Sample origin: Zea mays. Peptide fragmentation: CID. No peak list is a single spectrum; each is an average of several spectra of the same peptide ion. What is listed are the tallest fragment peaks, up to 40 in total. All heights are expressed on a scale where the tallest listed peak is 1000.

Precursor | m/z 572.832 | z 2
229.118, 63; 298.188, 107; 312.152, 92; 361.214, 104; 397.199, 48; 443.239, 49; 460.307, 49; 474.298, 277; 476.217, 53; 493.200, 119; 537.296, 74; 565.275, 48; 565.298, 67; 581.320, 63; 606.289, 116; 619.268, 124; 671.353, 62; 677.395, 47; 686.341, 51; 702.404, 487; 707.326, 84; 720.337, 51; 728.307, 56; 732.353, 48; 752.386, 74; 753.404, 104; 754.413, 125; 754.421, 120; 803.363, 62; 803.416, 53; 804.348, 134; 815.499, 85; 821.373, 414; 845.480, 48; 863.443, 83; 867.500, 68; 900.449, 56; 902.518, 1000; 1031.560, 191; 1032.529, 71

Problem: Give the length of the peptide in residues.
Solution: 10 residues.

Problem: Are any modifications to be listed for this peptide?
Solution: Negative.

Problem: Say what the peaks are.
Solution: y3 +SVR (361.214); y4 +L (474.298); y6 +EV (702.404); y8 +SL (902.518); y9 +E (1031.560); b4 (443.239); b6 +EV (671.353); b3-H2O (312.152); internal EV (229.118)

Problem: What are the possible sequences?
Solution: LESLEVLSVR
ID confidence: 0.99

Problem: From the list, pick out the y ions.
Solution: y3, y4, y6, y8 and y9.

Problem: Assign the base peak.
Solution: The ion y8 accounts for m/z 902.518: the last 8 residues (SLEVLSVR), charge 1+.

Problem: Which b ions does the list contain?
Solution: b4 and b6.

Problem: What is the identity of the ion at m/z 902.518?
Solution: The peak at m/z 902.518 is assigned to y8, which represents the last 8 residues (SLEVLSVR), charge 1+.